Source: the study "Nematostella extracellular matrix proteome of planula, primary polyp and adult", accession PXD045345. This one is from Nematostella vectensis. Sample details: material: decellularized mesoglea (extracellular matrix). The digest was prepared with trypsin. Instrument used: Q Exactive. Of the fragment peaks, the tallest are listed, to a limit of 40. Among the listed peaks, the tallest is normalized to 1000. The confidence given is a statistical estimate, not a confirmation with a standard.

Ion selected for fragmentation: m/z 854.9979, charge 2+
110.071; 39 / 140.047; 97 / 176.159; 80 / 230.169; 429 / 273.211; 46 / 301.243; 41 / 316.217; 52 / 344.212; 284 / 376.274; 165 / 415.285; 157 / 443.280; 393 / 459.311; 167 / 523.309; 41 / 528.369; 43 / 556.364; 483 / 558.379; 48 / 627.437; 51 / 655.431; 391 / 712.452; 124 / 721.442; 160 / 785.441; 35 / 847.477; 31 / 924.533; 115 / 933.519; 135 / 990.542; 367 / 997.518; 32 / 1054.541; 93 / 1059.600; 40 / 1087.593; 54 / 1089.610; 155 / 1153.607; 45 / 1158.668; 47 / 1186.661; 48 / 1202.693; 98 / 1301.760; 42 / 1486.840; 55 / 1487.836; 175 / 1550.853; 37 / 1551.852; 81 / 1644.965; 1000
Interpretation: [TMT6plex]-NVLVGPDYVM[Oxidation]K[TMT6plex] - good, 90%
PTMs: a TMT 6/10/11-plex tag on the N-terminus, oxidation on M10 and a TMT 6/10/11-plex tag on K11; Chemical formula: C72[13C]8H131N15[15N]2O21S; Monoisotopic mass: 1707.9635 Da; Mass error: +10.4 ppm; Residues the ladder does not order: P6-D7
Peak annotations: 230.17 -> tag ion | 316.22 -> a_1 | 344.21 -> b_1 | 376.27 -> y_1 | 415.29 -> a_2 | 443.28 -> b_2 | 459.31 -> y_2-CH4SO | 523.31 -> y_2 | 528.37 -> a_3 | 556.36 -> b_3 | 558.38 -> y_3-CH4SO | 627.44 -> a_4 | 655.43 -> b_4 | 712.45 -> b_5 | 721.44 -> y_4-CH4SO | 785.44 -> y_4 | 924.53 -> b_7 | 933.52 -> y_6-CH4SO | 990.54 -> y_7-CH4SO | 997.52 -> y_6 | 1054.54 -> y_7 | 1059.60 -> a_8 | 1087.59 -> b_8 | 1089.61 -> y_8-CH4SO | 1153.61 -> y_8 | 1158.67 -> a_9 | 1186.66 -> b_9 | 1202.69 -> y_9-CH4SO | 1301.76 -> y_10-CH4SO